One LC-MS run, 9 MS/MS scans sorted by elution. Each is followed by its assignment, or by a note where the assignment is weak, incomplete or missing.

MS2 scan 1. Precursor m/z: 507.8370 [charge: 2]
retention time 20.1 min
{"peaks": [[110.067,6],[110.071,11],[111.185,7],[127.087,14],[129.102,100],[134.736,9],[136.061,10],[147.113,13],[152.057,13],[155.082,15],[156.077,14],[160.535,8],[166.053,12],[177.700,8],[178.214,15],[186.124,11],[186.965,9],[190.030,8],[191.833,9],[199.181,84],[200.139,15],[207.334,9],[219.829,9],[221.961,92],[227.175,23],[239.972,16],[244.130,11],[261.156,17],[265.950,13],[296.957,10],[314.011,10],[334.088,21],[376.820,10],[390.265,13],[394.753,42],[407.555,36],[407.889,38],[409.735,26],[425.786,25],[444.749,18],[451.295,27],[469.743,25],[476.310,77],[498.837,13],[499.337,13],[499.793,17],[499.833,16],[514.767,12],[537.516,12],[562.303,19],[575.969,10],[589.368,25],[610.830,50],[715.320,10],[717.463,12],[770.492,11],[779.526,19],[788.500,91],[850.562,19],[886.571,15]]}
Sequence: IIAKSLKNK (firm, 98%)
Mods: none; Molecular formula: C46H87N13O12; Monoisotopic mass: 1013.6597 Da
Labelled peaks: 129.102 is y1-H2O, 147.113 is y1, 199.181 is a2, 227.175 is b2, 244.130 is y2-NH3, 261.156 is y2, 394.753 is y7++, 451.295 is y8++, 498.837 is precursor-H2O++, 499.337 is precursor-H2O++ isotope, 589.368 is y5, 717.463 is y6, 770.492 is y7-H2O, 788.500 is y7

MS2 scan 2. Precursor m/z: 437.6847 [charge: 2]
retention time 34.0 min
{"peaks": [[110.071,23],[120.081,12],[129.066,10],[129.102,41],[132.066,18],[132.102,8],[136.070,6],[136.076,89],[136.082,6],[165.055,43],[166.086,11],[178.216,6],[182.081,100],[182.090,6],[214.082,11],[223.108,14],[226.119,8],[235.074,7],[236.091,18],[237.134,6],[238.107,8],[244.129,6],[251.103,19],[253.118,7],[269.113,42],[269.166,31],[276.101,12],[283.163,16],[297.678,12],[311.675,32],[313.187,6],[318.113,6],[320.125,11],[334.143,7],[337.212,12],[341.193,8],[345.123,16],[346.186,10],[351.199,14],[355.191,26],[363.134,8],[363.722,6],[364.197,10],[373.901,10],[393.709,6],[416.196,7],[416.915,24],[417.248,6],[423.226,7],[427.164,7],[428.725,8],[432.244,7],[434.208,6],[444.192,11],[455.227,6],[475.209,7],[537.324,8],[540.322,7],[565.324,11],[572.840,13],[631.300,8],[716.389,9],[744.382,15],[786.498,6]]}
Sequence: GAM(+15.99)SVGSSY (good, 90%)
Mods: oxidation on M3; Molecular formula: C35H55N9O15S; Monoisotopic mass: 873.3538 Da
Labelled peaks: 129.066 is b2, 136.076 is Imm-Y, 182.081 is y1, 226.119 is int. SVG-H2O, 244.129 is int. SVG, 251.103 is y2-H2O, 269.113 is y2, 276.101 is b3, 334.143 is int. M(+15.99)SV, 345.123 is b4-H2O, 363.134 is b4, 444.192 is b5-H2O, 455.227 is b6-CH4SO

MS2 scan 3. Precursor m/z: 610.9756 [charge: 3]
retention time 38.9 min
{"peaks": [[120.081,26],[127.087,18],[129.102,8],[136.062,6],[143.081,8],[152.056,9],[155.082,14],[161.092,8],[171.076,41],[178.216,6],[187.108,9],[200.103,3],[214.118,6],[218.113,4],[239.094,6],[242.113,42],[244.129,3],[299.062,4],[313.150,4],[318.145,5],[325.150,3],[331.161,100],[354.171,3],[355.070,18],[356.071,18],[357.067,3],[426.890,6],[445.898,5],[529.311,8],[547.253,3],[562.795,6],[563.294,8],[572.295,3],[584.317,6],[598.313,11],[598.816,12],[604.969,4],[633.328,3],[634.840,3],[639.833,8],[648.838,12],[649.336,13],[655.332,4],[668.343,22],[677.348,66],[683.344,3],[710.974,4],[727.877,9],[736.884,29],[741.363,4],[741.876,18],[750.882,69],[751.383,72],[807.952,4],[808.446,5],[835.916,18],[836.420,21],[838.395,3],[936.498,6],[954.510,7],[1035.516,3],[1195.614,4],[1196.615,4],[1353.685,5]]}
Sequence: no confident match

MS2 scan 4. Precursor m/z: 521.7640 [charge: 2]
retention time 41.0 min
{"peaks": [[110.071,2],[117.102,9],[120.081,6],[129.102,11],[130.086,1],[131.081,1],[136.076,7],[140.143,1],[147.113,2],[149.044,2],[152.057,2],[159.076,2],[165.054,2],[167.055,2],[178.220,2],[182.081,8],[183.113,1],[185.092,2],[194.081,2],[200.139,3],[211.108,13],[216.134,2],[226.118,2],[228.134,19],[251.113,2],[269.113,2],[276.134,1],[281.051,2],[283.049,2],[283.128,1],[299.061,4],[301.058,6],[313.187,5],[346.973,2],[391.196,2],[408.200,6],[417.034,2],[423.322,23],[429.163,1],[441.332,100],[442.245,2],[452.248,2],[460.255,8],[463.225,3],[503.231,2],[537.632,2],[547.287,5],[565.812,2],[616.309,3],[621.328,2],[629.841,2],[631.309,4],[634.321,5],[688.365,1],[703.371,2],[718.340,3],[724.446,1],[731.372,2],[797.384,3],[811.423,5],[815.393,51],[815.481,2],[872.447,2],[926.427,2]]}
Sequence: VQPSKFSSY (good, 95%)
Mods: none; Molecular formula: C48H71N11O15; Monoisotopic mass: 1041.5131 Da
Labelled peaks: 120.081 is Imm-F, 136.076 is Imm-Y, 182.081 is y1, 200.139 is a2, 211.108 is b2-NH3, 228.134 is b2, 269.113 is y2, 313.187 is int. PSK, 408.200 is y7++, 460.255 is int. PSKF, 463.225 is y8-H2O++, 547.287 is int. PSKFS, 631.309 is y5, 634.321 is int. PSKFSS, 718.340 is y6, 797.384 is y7-H2O, 815.393 is y7, 926.427 is y8-NH3

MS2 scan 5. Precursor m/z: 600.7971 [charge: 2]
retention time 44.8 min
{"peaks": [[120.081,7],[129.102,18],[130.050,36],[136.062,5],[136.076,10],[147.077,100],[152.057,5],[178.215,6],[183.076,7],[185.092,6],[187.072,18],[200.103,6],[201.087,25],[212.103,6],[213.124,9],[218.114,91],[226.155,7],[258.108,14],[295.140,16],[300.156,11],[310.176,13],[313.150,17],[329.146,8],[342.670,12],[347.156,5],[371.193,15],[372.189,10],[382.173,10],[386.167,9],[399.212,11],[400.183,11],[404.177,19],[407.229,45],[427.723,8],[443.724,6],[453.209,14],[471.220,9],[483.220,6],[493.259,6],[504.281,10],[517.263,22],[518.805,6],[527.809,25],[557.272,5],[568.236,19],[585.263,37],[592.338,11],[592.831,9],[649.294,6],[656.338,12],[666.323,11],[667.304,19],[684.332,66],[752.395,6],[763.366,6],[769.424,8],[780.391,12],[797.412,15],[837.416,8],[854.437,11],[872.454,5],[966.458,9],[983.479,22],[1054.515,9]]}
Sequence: PSQSANVLGEAQ (firm, 99%)
Mods: none; Molecular formula: C49H81N15O20; Monoisotopic mass: 1199.5782 Da
Labelled peaks: 130.050 is y1-NH3, 147.077 is y1, 185.092 is b2, 187.072 is int. GE, 200.103 is y2-H2O, 201.087 is y2-NH3, 218.114 is y2, 258.108 is int. GEA, 295.140 is b3-H2O, 300.156 is int. LGE, 313.150 is b3, 329.146 is y3-H2O, 347.156 is y3, 371.193 is int. LGEA, 372.189 is a4, 382.173 is b4-H2O, 386.167 is y4-H2O, 400.183 is b4, 404.177 is y4, 453.209 is b5-H2O, 471.220 is b5, 517.263 is y5, 568.236 is b6-NH3, 585.263 is b6, 656.338 is a7, 666.323 is b7-H2O, 667.304 is b7-NH3, 684.332 is b7, 769.424 is a8, 780.391 is b8-NH3, 797.412 is b8, 837.416 is b9-NH3, 854.437 is b9, 966.458 is b10-NH3, 983.479 is b10, 1054.515 is b11

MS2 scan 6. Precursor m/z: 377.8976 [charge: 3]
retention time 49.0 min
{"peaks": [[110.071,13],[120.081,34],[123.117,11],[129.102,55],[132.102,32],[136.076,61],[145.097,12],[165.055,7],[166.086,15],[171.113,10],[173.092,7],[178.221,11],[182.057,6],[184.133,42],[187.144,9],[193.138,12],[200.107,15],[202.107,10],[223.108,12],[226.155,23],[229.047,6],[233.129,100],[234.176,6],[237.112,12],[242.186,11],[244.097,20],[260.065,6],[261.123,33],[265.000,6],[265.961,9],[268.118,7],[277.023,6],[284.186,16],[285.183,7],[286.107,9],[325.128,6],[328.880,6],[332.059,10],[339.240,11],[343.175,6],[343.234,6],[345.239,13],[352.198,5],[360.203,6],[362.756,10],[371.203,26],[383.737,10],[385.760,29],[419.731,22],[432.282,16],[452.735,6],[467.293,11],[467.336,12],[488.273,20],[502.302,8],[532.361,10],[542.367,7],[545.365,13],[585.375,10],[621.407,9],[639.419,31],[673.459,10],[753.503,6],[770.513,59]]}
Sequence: TPYPKLKTAL (firm, 99%)
Mods: none; Molecular formula: C54H90N12O14; Monoisotopic mass: 1130.6699 Da
Labelled peaks: 132.102 is y1, 136.076 is Imm-Y, 171.113 is a2, 339.240 is int. PKL, 343.234 is int. LKT, 385.760 is y7++, 432.282 is y4, 467.293 is y8++, 467.336 is int. PKLK, 502.302 is int. YPKL, 545.365 is y5, 639.419 is int. PKLKTA, 673.459 is y6, 770.513 is y7

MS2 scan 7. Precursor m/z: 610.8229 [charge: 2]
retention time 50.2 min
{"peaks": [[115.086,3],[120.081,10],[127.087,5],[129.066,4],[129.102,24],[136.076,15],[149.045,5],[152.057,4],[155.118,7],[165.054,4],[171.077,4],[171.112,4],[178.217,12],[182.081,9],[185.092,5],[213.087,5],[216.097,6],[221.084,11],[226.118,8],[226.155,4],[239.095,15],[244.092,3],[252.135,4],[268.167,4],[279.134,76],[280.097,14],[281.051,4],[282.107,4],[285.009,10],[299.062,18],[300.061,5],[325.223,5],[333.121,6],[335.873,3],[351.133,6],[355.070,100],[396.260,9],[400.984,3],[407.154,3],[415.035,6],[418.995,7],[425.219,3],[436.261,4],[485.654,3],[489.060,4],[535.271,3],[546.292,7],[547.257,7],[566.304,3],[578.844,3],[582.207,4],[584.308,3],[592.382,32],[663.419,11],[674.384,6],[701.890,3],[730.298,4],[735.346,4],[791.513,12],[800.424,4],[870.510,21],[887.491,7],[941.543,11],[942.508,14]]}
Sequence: unknown

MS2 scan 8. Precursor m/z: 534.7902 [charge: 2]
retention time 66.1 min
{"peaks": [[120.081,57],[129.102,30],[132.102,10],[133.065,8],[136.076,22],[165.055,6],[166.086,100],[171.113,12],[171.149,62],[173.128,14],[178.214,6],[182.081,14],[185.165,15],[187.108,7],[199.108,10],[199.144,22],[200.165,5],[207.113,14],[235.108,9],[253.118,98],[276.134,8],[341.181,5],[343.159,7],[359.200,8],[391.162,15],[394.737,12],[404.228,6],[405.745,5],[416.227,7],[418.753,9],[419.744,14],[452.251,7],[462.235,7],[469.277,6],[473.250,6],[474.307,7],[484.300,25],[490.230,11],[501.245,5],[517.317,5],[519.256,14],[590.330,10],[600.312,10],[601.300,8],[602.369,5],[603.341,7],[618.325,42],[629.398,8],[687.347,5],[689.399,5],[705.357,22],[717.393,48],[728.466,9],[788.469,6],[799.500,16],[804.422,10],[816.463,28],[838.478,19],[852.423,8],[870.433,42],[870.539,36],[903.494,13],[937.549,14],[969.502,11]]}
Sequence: VVKFQDVSF (good, 95%)
Mods: none; Molecular formula: C51H77N11O14; Monoisotopic mass: 1067.5651 Da
Labelled peaks: 120.081 is Imm-F, 166.086 is y1, 171.149 is a2, 187.108 is int. VS, 199.144 is b2, 235.108 is y2-H2O, 253.118 is y2, 276.134 is int. FQ, 343.159 is int. QDV, 359.200 is b6++, 391.162 is int. FQD, 404.228 is int. KFQ, 452.251 is b8++, 474.307 is b4, 490.230 is int. FQDV, 519.256 is int. KFQD, 602.369 is b5, 689.399 is a6, 717.393 is b6, 788.469 is a7, 816.463 is b7, 852.423 is y7-H2O, 870.433 is y7, 903.494 is b8, 969.502 is y8

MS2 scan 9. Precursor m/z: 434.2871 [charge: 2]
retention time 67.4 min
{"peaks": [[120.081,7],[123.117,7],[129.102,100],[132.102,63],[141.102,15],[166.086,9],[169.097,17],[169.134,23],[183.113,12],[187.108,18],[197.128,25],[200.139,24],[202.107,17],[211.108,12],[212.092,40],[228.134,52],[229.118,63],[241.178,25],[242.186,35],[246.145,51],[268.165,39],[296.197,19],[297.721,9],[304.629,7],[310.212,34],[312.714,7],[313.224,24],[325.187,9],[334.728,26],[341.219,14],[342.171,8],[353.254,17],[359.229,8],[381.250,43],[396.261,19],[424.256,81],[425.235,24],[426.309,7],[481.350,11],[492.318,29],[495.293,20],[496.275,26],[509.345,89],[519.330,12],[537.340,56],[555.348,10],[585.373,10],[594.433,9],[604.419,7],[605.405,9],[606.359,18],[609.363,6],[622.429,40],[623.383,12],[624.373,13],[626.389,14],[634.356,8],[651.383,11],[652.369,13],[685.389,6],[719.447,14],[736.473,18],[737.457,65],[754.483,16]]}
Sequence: LKAPVLNL (good, 90%)
Mods: none; Molecular formula: C41H74N10O10; Monoisotopic mass: 866.5589 Da
Labelled peaks: 132.102 is y1, 197.128 is b4-NH3++, 228.134 is y2-H2O, 229.118 is y2-NH3, 242.186 is b2, 246.145 is y2, 268.165 is int. APV, 296.197 is b3-NH3, 310.212 is int. PVL, 313.224 is b3, 341.219 is y3-H2O, 359.229 is y3, 381.250 is int. APVL, 396.261 is int. KAPV, 424.256 is int. PVLN, 481.350 is a5, 492.318 is b5-NH3, 509.345 is b5, 555.348 is y5, 594.433 is a6, 604.419 is b6-H2O, 605.405 is b6-NH3, 609.363 is y6-NH3, 622.429 is b6, 626.389 is y6, 719.447 is b7-NH3, 736.473 is b7, 737.457 is y7-NH3, 754.483 is y7

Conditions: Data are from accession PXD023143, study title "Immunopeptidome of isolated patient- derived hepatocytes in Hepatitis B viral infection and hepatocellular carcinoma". Sampled organism(s): Homo sapiens. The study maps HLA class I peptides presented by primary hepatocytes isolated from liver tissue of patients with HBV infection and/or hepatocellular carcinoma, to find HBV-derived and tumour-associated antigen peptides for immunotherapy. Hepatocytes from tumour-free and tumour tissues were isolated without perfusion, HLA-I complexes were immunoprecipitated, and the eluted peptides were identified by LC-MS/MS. No digest: the peptides were measured without adding a protease. Instrument: Orbitrap Fusion Lumos (fragmentation by HCD).